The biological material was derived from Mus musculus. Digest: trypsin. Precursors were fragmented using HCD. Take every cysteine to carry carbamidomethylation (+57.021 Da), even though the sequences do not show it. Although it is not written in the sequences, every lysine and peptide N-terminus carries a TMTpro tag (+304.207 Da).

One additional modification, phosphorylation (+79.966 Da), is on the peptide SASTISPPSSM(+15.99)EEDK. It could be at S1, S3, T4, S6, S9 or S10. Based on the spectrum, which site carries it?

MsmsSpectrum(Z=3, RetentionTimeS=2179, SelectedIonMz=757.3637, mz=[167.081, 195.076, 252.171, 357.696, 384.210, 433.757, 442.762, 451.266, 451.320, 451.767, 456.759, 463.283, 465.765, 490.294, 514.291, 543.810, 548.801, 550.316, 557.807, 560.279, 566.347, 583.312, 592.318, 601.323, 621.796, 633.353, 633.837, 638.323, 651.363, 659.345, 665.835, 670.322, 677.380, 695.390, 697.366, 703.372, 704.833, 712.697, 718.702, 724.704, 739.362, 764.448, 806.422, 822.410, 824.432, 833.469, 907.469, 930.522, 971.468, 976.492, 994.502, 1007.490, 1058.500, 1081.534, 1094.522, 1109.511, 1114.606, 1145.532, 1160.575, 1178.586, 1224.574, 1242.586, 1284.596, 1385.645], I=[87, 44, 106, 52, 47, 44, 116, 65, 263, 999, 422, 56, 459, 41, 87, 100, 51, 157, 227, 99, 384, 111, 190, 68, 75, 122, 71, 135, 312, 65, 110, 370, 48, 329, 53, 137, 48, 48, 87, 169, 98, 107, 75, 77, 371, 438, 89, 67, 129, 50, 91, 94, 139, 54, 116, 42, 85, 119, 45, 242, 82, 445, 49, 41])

Fits S6, not T4: b4 at 651.363 and b5 at 764.448. S6, not S3, is consistent with b3 at 550.316, b4 at 651.363 and b5 at 764.448. The assignment to S6 agrees with y9++ at 670.322, y7 at 1145.532 and y8 at 1242.586, while the assignment to S9 does not. The residue carrying it is S6: SASTIS(+79.97)PPSSM(+15.99)EEDK.

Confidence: confident
Explained peaks:
mz,ion
451.320,y1
463.283,b2
550.316,b3
566.347,y2
621.796,y8++
633.353,b4-H2O
638.323,y9-CH4SO++
651.363,b4
670.322,y9++
677.380,y3-H2O
695.390,y3
704.833,y10-H3PO4++
724.704,prec-H3PO4+++
764.448,b5
806.422,y4-H2O
824.432,y4
833.469,b6-H3PO4
907.469,y5-CH4SO
930.522,b7-H3PO4
971.468,y5
994.502,y6-CH4SO
1058.500,y6
1081.534,y7-CH4SO
1114.606,b9-H3PO4
1145.532,y7
1178.586,y8-CH4SO
1224.574,y8-H2O
1242.586,y8